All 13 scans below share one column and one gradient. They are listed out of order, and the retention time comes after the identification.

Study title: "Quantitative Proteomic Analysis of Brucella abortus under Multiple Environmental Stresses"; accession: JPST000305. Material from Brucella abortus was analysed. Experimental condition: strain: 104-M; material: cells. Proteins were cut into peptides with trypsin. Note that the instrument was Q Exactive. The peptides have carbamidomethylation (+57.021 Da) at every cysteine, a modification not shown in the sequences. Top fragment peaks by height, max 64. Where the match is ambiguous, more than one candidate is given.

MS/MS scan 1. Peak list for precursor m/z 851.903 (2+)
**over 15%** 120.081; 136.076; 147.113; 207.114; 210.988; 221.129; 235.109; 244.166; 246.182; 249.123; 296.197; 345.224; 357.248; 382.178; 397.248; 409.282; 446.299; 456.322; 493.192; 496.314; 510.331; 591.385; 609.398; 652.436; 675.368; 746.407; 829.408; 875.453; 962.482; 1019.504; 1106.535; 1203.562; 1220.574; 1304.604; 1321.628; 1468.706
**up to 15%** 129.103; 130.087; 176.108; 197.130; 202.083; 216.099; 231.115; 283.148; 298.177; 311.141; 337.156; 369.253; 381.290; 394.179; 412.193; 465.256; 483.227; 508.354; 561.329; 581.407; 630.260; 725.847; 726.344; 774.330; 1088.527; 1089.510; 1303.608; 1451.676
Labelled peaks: 147.113 (y1 +K), 246.182 (y2 +V), 446.299 (y4 +TV), 561.329 (y5 +D), 675.368 (y6 +N), 746.407 (y7 +A), 875.453 (y8 +E), 962.482 (y9 +S), 1019.504 (y10 +G), 1106.535 (y11 +S), 1220.574 (y12 +N), 1321.628 (y13 +T), 1468.706 (y14 +F), 235.109 (b2 +AY), 382.178 (b3 +F), 483.227 (b4 +T), 129.103 (y1-18), 130.087 (y1-17), 1088.527 (y11-18), 1089.510 (y11-17), 1203.562 (y12-17), 1303.608 (y13-18), 1304.604 (y13-17), 1451.676 (y14-17), 725.847 (y14-18^2), 726.344 (y14-17^2), 207.114 (a2), 202.083 (int(NS)), 216.099 (int(TN)), 221.129 (int(FT-28)), 231.115 (int(FT-18)), 249.123 (int(FT)), 283.148 (int(YF-28)), 311.141 (int(YF)), 120.081 (immonium F), 136.076 (immonium Y)
Peptide call: AYFTNSGSEANDTVVK 99%
RT: 37.4 min

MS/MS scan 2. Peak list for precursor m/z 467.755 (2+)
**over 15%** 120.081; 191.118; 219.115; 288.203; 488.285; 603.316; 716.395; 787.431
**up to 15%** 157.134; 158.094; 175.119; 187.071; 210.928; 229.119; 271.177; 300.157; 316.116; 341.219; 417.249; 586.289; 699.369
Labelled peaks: 175.119 (y1 +R), 288.203 (y2 +L), 417.249 (y3 +E), 488.285 (y4 +A), 603.316 (y5 +D), 716.395 (y6 +L), 787.431 (y7 +A), 219.115 (b2 +FA), 158.094 (y1-17), 271.177 (y2-17), 586.289 (y5-17), 699.369 (y6-17), 191.118 (a2), 187.071 (int(DA)), 229.119 (int(LD)), 300.157 (int(ALD)), 316.116 (int(DAE)), 120.081 (immonium F)
Peptide call: FALDAELR 99%
RT: 49.8 min

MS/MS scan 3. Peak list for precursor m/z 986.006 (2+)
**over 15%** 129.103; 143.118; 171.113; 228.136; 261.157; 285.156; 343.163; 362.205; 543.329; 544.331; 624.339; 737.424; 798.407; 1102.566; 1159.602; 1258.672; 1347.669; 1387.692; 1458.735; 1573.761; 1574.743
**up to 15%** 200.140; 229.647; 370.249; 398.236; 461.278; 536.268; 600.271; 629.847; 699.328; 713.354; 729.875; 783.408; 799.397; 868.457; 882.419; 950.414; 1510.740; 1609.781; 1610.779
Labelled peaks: 261.157 (y2 +NK), 362.205 (y3 +T), 461.278 (y4 +V), 624.339 (y5 +Y), 737.424 (y6 +L), 868.457 (y7 +M), 1102.566 (y9 +PH), 1159.602 (y10 +G), 1258.672 (y11 +V), 1387.692 (y12 +E), 1458.735 (y13 +A), 729.875 (y13^2), 1573.761 (y14 +D), 171.113 (b2 +GI), 285.156 (b3 +N), 398.236 (b4 +L), 713.354 (b7 +DAE), 1347.669 (b13), 1510.740 (b14 +Y), 1609.781 (b15 +V), 129.103 (y1-18), 143.118 (a2), 370.249 (a4), 200.140 (int(IN-28)), 228.136 (int(IN)), 343.163 (int(NLD)), 1610.779 (b15 13C)
Peptide call: GINLDAEVGPHMLYVTNK 99%
RT: 56.8 min

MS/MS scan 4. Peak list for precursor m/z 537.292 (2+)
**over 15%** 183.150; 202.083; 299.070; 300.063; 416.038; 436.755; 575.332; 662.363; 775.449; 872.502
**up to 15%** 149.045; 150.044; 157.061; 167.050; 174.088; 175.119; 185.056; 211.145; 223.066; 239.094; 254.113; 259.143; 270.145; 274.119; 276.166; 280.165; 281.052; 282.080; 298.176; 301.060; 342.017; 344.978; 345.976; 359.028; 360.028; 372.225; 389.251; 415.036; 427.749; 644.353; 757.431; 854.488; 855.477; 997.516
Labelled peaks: 175.119 (y1 +R), 276.166 (y2 +T), 389.251 (y3 +L), 575.332 (y4 +W), 662.363 (y5 +S), 775.449 (y6 +L), 872.502 (y7 +P), 436.755 (y7^2), 202.083 (b2 +SN), 259.143 (y2-17), 372.225 (y3-17), 644.353 (y5-18), 757.431 (y6-18), 854.488 (y7-18), 855.477 (y7-17), 427.749 (y7-18^2), 185.056 (b2-17), 174.088 (a2), 183.150 (int(PL-28)), 211.145 (int(PL)), 274.119 (int(SW)), 280.165 (int(PLS-18)), 298.176 (int(PLS))
Peptide call: SNPLSWLTR 99%
RT: 63.3 min

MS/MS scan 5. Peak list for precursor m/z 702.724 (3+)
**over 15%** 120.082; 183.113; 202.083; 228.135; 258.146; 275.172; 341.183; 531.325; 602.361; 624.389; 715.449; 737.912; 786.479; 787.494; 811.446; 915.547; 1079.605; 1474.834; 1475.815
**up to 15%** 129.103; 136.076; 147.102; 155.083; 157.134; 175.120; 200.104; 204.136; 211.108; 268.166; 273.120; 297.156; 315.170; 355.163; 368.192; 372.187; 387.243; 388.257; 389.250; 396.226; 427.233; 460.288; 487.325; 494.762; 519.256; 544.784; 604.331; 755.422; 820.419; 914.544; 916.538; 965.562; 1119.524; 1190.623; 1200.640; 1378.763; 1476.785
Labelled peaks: 204.136 (y2 +GK), 275.172 (y3 +A), 388.257 (y4 +I), 487.325 (y5 +V), 624.389 (y6 +H), 755.422 (y7 +M), 965.562 (y9 +PL), 1079.605 (y11 +GG), 604.331 (y12^2 +Q), 1474.834 (y15 +PGL), 737.912 (y15^2), 811.446 (y16^2 +F), 228.135 (b2 +IN), 315.170 (b3 +S), 129.103 (y1-18), 258.146 (y3-17), 1190.623 (y12-17), 211.108 (b2-17), 297.156 (b3-18), 368.192 (b4-18), 155.083 (int(PG)), 202.083 (int(NS)), 268.166 (int(PGL)), 273.120 (int(NSA)), 372.187 (int(NSAV)), 396.226 (int(PGLQ)), 120.082 (immonium F)
Peptide call: INSAVFPGLQGGPLMHVIAGK 99%
Likely also present: VGAYGAALDANDAQALAAALTR, charge 3, m/z 701.70; its peaks: 175.120 (y1), 389.250 (y3), 460.288 (y4), 519.256 (b6), 531.325 (y5), 602.361 (y6), 715.449 (y7), 914.544 (y9)
RT: 69.7 min

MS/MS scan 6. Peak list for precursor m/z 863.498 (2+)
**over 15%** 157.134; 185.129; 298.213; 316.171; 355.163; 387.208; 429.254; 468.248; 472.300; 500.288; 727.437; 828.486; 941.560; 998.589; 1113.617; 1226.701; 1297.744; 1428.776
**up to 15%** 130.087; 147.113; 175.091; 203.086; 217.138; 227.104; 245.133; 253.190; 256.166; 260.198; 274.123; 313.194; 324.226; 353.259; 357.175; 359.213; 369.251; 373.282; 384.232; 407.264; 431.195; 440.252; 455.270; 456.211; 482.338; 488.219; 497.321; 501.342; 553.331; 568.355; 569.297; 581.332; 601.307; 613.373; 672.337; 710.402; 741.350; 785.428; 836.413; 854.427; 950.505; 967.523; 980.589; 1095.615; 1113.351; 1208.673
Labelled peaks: 147.113 (y1 +K), 260.198 (y2 +L), 373.282 (y3 +I), 501.342 (y4 +Q), 727.437 (y6 +PE), 828.486 (y7 +T), 941.560 (y8 +L), 998.589 (y9 +G), 1113.617 (y10 +D), 1226.701 (y11 +L), 1297.744 (y12 +A), 1428.776 (y13 +M), 185.129 (b2 +AL), 298.213 (b3 +I), 429.254 (b4 +M), 500.288 (b5 +A), 613.373 (b6 +L), 785.428 (b8 +DG), 130.087 (y1-17), 980.589 (y9-18), 1095.615 (y10-18), 710.402 (b7-18), 157.134 (a2), 472.300 (a5), 175.091 (int(MA-28)), 203.086 (int(MA)), 217.138 (int(IM-28)), 227.104 (int(PE)), 245.133 (int(IM)), 316.171 (int(IMA)), 355.163 (int(PEQ)), 357.175 (int(ALDG)), 431.195 (int(MALD)), 456.211 (int(TPEQ)), 468.248 (int(PEQI)), 581.332 (int(PEQIL))
Peptide call: ALIMALDGLTPEQILK 99%
RT: 74.9 min

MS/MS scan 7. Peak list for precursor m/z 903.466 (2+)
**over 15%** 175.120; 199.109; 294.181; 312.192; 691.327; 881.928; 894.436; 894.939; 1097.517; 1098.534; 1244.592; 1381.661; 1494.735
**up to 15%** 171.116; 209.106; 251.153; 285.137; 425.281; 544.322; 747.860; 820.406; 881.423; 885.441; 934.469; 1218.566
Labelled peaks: 175.120 (y1 +R), 820.406 (y7), 934.469 (y8 +N), 1097.517 (y9 +Y), 1244.592 (y10 +F), 1381.661 (y11 +H), 691.327 (y11^2), 1494.735 (y12 +I), 747.860 (y12^2), 199.109 (b2 +TP), 312.192 (b3 +I), 425.281 (b4 +I), 294.181 (b3-18), 544.322 (b5-18), 171.116 (a2), 894.939 (precursor-17^2), 251.153 (int(IH)), 285.137 (int(HF))
Peptide call: TPIIHFYNSTSELQR 99%
RT: 48.3 min

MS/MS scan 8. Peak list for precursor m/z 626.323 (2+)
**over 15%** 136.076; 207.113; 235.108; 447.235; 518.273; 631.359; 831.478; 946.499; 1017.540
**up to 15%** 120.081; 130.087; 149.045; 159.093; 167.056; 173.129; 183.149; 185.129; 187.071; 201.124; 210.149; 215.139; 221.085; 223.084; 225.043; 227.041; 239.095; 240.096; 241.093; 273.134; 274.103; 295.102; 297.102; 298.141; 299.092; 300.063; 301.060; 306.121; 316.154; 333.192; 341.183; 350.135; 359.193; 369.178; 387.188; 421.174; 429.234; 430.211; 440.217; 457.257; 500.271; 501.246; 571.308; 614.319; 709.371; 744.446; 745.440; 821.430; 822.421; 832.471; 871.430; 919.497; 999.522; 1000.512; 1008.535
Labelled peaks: 333.192 (y2 +WK), 447.235 (y3 +N), 518.273 (y4 +A), 631.359 (y5 +I), 744.446 (y6 +I), 831.478 (y7 +S), 946.499 (y8 +D), 1017.540 (y9 +A), 235.108 (b2 +AY), 421.174 (b4 +AD), 130.087 (y1-17), 430.211 (y3-17), 501.246 (y4-17), 999.522 (y9-18), 1000.512 (y9-17), 500.271 (y9-18^2), 207.113 (a2), 173.129 (int(SI-28)), 185.129 (int(IA)), 187.071 (int(AD)), 201.124 (int(SI)), 274.103 (int(ADS)), 298.141 (int(DSI-18)), 316.154 (int(DSI)), 350.135 (int(YAD)), 387.188 (int(ADSI)), 429.234 (int(DSII)), 136.076 (immonium Y), 159.093 (immonium W)
Peptide call: AYADSIIANWK 99%
RT: 56.8 min

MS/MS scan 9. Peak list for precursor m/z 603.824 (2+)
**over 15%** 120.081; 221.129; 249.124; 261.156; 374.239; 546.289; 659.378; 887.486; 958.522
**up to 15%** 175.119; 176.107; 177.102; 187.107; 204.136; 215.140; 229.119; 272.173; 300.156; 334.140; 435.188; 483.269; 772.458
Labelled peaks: 204.136 (y2 +GK), 261.156 (y3 +G), 374.239 (y4 +L), 546.289 (y6 +GD), 659.378 (y7 +I), 772.458 (y8 +I), 887.486 (y9 +D), 958.522 (y10 +A), 249.124 (b2 +TF), 435.188 (b4 +AD), 187.107 (y2-17), 221.129 (a2), 229.119 (int(DI)), 300.156 (int(ADI)), 334.140 (int(FAD)), 120.081 (immonium F)
Peptide call: TFADIIGDLGGK 99%
RT: 67.1 min

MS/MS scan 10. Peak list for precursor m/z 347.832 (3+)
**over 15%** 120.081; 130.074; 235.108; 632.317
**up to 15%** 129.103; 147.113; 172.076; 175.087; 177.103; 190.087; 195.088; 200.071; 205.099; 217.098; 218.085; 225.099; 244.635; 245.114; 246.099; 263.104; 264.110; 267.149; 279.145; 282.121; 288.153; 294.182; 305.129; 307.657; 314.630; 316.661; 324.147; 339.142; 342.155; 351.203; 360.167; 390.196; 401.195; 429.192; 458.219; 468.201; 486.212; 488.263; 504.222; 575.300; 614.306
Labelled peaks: 147.113 (y1 +K), 294.182 (y2 +F), 351.203 (y3 +G), 488.263 (y4 +H), 244.635 (y4^2), 575.300 (y5 +S), 288.153 (y5^2), 632.317 (y6 +G), 316.661 (y6^2), 390.196 (y7^2 +F), 263.104 (b2 +DF), 129.103 (y1-18), 279.145 (y5-18^2), 614.306 (y6-18), 307.657 (y6-18^2), 235.108 (a2), 342.155 (precursor-17^3), 177.103 (int(FG-28)), 195.088 (int(HG)), 205.099 (int(FG)), 225.099 (int(SH)), 264.110 (int(GSH-18)), 282.121 (int(GSH)), 339.142 (int(GSHG)), 429.192 (int(FGSH)), 120.081 (immonium F)
Peptide call: DFFGSHGFK 99%
RT: 46.2 min

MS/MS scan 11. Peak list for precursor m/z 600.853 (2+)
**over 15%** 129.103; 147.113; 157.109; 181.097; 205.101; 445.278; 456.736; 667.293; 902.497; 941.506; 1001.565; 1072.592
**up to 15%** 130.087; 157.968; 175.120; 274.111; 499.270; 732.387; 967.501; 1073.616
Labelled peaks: 147.113 (y1 +K), 445.278 (y4 +NAL), 902.497 (y8), 1001.565 (y9 +V), 941.506 (b9), 129.103 (y1-18), 130.087 (y1-17)
Peptide call: KAVSEQINALK 99%
RT: 26.7 min

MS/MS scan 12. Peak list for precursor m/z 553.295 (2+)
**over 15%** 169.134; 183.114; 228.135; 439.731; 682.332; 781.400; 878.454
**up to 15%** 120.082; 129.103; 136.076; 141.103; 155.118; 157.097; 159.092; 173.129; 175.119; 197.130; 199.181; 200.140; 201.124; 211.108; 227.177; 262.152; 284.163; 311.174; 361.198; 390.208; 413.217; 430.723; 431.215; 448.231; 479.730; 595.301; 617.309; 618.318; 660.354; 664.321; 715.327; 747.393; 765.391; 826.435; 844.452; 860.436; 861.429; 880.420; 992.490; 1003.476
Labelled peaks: 175.119 (y1 +R), 262.152 (y2 +S), 448.231 (y3 +W), 595.301 (y4 +F), 682.332 (y5 +S), 781.400 (y6 +V), 878.454 (y7 +P), 439.731 (y7^2), 992.490 (y8 +N), 228.135 (b2 +IN), 664.321 (y5-18), 860.436 (y7-18), 861.429 (y7-17), 430.723 (y7-18^2), 431.215 (y7-17^2), 211.108 (b2-17), 826.435 (b7-18), 200.140 (a2), 169.134 (int(PV-28)), 197.130 (int(PV)), 284.163 (int(PVS)), 311.174 (int(NPV)), 617.309 (int(PVSFW)), 120.082 (immonium F), 159.092 (immonium W)
Peptide call: INPVSFWSR 99%
RT: 58.4 min

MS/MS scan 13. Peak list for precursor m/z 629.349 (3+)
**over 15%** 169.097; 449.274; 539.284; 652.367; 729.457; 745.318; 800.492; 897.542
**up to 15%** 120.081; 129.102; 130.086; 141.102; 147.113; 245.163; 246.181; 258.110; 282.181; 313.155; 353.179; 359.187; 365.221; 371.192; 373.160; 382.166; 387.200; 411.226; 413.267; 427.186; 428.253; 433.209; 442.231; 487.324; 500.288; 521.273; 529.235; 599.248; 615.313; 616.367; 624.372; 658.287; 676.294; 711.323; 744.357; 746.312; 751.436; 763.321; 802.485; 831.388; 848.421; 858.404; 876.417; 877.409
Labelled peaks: 147.113 (y1 +K), 246.181 (y2 +V), 487.324 (y4 +QI), 616.367 (y5 +E), 729.457 (y6 +L), 800.492 (y7 +A), 897.542 (y8 +P), 449.274 (y8^2), 433.209 (b4), 676.294 (b7 +GGE), 763.321 (b8 +S), 876.417 (b9 +L), 129.102 (y1-18), 130.086 (y1-17), 529.235 (b6-18), 658.287 (b7-18), 745.318 (b8-18), 858.404 (b9-18), 848.421 (a9), 141.102 (int(PA-28)), 169.097 (int(PA)), 258.110 (int(EQ)), 282.181 (int(IPA)), 371.192 (int(LEQ)), 411.226 (int(PALE)), 442.231 (int(ALEQ)), 539.284 (int(PALEQ)), 652.367 (int(PALEQI)), 120.081 (immonium F)
Peptide call: FGLDGGESLIPALEQIVK 99%
RT: 79.6 min